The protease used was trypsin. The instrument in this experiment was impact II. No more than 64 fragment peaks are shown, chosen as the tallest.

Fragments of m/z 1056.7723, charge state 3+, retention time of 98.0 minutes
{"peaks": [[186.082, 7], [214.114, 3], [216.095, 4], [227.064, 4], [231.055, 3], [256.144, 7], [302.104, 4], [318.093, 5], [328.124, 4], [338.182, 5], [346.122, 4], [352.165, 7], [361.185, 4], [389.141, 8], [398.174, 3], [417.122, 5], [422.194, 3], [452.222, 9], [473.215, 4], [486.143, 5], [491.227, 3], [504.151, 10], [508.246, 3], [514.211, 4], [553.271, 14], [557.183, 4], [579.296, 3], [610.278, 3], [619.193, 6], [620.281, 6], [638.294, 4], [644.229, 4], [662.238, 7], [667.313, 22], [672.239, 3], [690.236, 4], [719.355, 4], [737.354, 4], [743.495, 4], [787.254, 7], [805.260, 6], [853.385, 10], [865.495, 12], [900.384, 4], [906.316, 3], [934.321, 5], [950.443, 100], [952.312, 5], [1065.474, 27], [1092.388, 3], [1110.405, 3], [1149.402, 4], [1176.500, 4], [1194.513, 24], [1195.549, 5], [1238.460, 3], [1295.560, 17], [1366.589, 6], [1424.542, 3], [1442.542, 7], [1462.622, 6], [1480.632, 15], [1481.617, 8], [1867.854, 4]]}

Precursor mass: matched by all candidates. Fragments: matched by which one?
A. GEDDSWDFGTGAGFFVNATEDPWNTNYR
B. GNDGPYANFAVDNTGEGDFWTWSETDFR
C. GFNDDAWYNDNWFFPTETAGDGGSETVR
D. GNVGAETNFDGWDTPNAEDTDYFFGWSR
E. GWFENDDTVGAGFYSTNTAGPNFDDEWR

Candidate A: GEDDSWDFGTGAGFFVNATEDPWNTNYR. Matching b and y ions: 19 for A, 1 for B, 0 for C, 0 for D and 0 for E.

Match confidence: very strong
Peak identities: 216.095 (internal-NT), 302.104 (b3), 318.093 (internal-DDS), 338.182 (y2), 346.122 (internal-TED), 352.165 (internal-GFF), 361.185 (internal-FVN), 389.141 (internal-DSW), 417.122 (b4), 452.222 (y3), 486.143 (b5-H2O), 504.151 (b5), 553.271 (y4), 662.238 (a6), 667.313 (y5), 690.236 (b6), 787.254 (b7-H2O), 805.260 (b7), 853.385 (y6), 934.321 (b8-H2O), 950.443 (y7), 1065.474 (y8), 1092.388 (b10-H2O), 1110.405 (b10), 1149.402 (b11-H2O), 1176.500 (y9-H2O), 1194.513 (y9), 1238.460 (b12), 1295.560 (y10), 1366.589 (y11), 1424.542 (b14-H2O), 1442.542 (b14), 1462.622 (y12-H2O), 1480.632 (y12)